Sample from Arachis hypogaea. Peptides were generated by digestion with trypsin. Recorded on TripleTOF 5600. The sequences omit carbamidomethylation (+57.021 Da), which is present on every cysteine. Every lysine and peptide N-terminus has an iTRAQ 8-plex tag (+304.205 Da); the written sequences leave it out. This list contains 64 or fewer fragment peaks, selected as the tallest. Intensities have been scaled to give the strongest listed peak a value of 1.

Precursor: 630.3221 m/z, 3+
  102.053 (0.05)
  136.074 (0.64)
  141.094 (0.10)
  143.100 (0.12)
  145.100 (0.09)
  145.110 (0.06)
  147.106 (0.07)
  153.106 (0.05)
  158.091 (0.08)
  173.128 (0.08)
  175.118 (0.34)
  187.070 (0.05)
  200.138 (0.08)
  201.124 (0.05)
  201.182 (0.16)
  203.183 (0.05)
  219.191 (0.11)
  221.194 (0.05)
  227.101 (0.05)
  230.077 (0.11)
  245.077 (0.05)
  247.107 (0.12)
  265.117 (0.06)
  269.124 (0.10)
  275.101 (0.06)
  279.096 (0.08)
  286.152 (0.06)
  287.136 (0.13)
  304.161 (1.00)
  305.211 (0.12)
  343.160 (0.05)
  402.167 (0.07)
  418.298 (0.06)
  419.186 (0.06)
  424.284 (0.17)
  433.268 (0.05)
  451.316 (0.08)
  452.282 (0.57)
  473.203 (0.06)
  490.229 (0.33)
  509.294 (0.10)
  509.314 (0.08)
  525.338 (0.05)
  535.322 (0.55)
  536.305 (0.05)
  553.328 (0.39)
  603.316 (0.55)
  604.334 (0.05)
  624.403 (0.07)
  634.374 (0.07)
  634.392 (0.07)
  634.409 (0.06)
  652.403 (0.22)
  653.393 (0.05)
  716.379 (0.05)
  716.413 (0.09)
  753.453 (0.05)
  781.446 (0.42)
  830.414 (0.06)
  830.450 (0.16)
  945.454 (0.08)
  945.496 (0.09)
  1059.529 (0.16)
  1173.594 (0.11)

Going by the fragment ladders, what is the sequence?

Precursor at m/z 630.3221 and 3+, hence neutral mass 1887.944 Da.

y series, read from the C-terminus, starting from water plus a proton (19.018):
y1 175.118: +156.100 = R
y2 304.161: +129.043 = E
y3 419.186: +115.025 = D
y4 490.229: +71.043 = A
y5 603.316: +113.087 = L/I
y7 830.450: +227.134 = a gap that could be A + R, or L/I + N, or Q + V
From the end of the y ladder to the whole peptide (MH+): 1058.50 = residues not identified by this step

The b ladder begins at 1.007 (a proton) and is read from the N-terminus:
b1 452.282: +451.275 = F with the terminal +304.21
b2 553.328: +101.046 = T
b3 652.403: +99.075 = V
b4 781.446: +129.043 = E
b6 1059.529: +278.083 = a gap that could be D + Y, or M + M(+15.99)

Partial sequence: FTVE{278.083}{227.134}LADER. Mass does not tell L from I, so L stands for either.

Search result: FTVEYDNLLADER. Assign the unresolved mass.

Gap 278.083 -> YD (278.090)
Gap 227.134 -> NL (227.127)
Whole peptide: calculated 1887.952 Da, measured 1887.944.

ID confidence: 0.99
Fragment matches:
304.161: y2
136.074: immonium Y
452.282: b1
603.316: y5
535.322: b2-H2O
781.446: b4
553.328: b2
175.118: y1
490.229: y4
652.403: b3
424.284: a1
830.450: y7
1059.529: b6
287.136: y2-NH3
305.211: whole tag
230.077: int. DN
1173.594: b7
945.454: y8
279.096: int. YD
173.128: int. TV-CO
158.091: y1-NH3
624.403: a3
634.392: b3-H2O
402.167: y3-NH3
419.186: y3
286.152: y2-H2O
473.203: y4-NH3
201.124: int. TV
245.077: int. DE
525.338: a2
187.070: int. AD
343.160: int. DNL